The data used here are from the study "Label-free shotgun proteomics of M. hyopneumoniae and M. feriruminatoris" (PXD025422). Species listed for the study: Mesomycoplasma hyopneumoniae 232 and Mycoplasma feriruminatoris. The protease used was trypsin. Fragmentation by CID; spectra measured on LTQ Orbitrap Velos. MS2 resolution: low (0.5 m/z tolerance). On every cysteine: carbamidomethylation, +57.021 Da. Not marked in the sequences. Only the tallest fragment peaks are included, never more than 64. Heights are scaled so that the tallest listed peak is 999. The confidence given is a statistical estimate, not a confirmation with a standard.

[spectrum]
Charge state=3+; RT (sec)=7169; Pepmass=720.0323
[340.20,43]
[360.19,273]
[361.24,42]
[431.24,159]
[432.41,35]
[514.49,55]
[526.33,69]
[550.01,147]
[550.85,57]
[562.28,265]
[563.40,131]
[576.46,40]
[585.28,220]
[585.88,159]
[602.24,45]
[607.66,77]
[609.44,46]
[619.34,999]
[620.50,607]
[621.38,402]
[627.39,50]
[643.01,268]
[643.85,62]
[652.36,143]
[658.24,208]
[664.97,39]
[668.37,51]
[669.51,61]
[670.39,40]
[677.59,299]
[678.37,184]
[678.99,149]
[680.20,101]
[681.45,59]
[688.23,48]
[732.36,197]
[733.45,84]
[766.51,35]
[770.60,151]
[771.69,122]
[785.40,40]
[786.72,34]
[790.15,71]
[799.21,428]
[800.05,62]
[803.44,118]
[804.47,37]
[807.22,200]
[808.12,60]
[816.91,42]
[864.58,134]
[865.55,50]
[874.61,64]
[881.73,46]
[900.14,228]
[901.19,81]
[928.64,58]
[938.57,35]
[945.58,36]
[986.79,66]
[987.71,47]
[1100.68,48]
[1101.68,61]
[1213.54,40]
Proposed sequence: DAPIETASSEVLAAALGMAGQR, confident, 99%
Formula: C90H152N26O33S | Intensity explained: 47% | Backbone bonds with an ion: 10 of 21 | Organism: Mesomycoplasma hyopneumoniae
Peak identities: 360.19 is y3, 361.24 is y3 isotope, 431.24 is y4, 432.41 is y4 isotope, 526.33 is b5, 562.28 is y5, 563.40 is y5 isotope, 602.24 is y6-NH3, 619.34 is y6, 627.39 is b6, 643.01 is b13 2+, 732.36 is y7, 733.45 is y7 isotope, 766.51 is y16 2+, 770.60 is b16 2+, 799.21 is b17 2+, 803.44 is y8, 804.47 is y8 isotope, 816.91 is y17 2+, 864.58 is b18 2+, 874.61 is y9, 900.14 is b19 2+, 945.58 is y10, 1213.54 is b12